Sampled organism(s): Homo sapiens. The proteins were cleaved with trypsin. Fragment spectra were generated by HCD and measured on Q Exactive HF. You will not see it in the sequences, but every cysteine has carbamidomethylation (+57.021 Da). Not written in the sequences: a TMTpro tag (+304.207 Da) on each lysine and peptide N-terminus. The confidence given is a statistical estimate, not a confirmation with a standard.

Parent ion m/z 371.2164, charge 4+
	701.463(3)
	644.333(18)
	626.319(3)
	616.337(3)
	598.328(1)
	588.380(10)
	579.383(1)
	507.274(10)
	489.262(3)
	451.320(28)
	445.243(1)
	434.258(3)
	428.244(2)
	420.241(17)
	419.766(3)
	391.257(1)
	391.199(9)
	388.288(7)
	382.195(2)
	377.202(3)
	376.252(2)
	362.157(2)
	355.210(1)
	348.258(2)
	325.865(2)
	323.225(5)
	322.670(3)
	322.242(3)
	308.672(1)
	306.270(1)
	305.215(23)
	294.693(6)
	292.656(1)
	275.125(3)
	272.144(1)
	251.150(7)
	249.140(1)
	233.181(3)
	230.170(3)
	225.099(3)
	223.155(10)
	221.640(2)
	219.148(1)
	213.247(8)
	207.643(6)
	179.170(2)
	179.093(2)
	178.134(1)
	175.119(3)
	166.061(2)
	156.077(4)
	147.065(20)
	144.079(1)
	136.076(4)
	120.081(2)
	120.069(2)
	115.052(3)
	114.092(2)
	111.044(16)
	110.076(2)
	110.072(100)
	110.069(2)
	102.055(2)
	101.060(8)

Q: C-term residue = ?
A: Lysine, i.e. K.

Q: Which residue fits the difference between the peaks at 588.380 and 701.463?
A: Observed difference: 113.083. Matching residue: leucine or isoleucine (L/I). Residue mass: 113.084.

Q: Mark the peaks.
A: 451.320: y1 +K; 588.380: y2 +H; 294.693: y2(2+); 701.463: y3 +I; 419.766: y4(2+) +H; 325.865: y5(3+) +H; 420.241: b1 +N[Deamidated]; 507.274: b2 +S; 644.333: b3 +H; 322.670: b3(2+); 391.199: b4(2+) +H; 489.262: b2-H2O; 626.319: b3-H2O; 382.195: b4-H2O(2+); 616.337: a3; 223.155: internal HI-CO; 225.099: internal SH; 251.150: internal HI; 275.125: internal HH; 362.157: internal SHH; 110.072: H immonium; 305.215: intact tag

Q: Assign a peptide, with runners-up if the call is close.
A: N[Deamidated]SHHIHK, probability 99%

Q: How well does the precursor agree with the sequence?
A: The calculated m/z is 371.2172, so the error is -2.1 ppm.

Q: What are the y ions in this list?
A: y1, y2, y3, y4 and y5.